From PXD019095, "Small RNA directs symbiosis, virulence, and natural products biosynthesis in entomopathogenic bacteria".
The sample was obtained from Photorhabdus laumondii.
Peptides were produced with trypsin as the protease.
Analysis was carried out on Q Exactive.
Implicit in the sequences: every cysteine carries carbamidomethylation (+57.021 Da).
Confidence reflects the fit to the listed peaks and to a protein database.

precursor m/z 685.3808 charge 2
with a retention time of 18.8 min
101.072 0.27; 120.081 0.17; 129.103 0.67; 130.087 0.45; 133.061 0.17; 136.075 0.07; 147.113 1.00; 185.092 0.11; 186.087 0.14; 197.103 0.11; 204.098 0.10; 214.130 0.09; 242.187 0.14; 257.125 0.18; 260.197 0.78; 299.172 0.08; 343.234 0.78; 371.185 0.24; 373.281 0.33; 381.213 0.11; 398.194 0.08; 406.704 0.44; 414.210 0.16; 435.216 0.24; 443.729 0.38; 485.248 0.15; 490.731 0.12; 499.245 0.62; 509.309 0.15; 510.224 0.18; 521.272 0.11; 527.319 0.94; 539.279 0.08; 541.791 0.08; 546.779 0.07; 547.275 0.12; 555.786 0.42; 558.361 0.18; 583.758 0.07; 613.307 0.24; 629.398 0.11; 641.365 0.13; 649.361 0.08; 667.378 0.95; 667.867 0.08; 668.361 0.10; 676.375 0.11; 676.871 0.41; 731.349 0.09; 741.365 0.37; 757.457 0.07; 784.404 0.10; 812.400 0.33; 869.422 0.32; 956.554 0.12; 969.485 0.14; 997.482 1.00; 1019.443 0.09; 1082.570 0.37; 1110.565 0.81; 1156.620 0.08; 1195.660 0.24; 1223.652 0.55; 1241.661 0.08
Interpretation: GRAEAQQAGQLLK - very high
PTMs: none
Chemical formula: C57H100N20O19
Calculated monoisotopic mass: 1368.7474 Da
Precursor mass error: -0.2 ppm
Cleavages seen: 10 of 12
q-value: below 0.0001
From protein: 2,3-bisphosphoglycerate-dependent phosphoglycerate mutase (gpmA, Q7N6S0)
Location: 34-46
Organism: Photorhabdus laumondii
Measured neutral mass: 1368.747 Da
Residues the ladder does not order: G1-R2, A3-E4
Matched peaks: Imm-Q (101.072), y1-H2O (129.103), y1-NH3 (130.087), y1 (147.113), int(GQ) (186.087), b2-NH3 (197.103), b2 (214.130), y2-H2O (242.187), int(QQ) (257.125), y2 (260.197), int(GQL) (299.172), b7++ (371.185), y3 (373.281), b8-NH3++ (398.194), b8++ (406.704), b4 (414.210), b9++ (435.216), b5 (485.248), b10-NH3++ (490.731), b10++ (499.245), b11-H2O++ (546.779), b11-NH3++ (547.275), b11++ (555.786), y5 (558.361), b6 (613.307), y6 (629.398), precursor-H2O++ (676.375), precursor-NH3++ (676.871), b7 (741.365), y7 (757.457), a8 (784.404), b8 (812.400), b9 (869.422), y9 (956.554), a10 (969.485), b10 (997.482), a11 (1082.570), b11 (1110.565), a12 (1195.660), b12 (1223.652)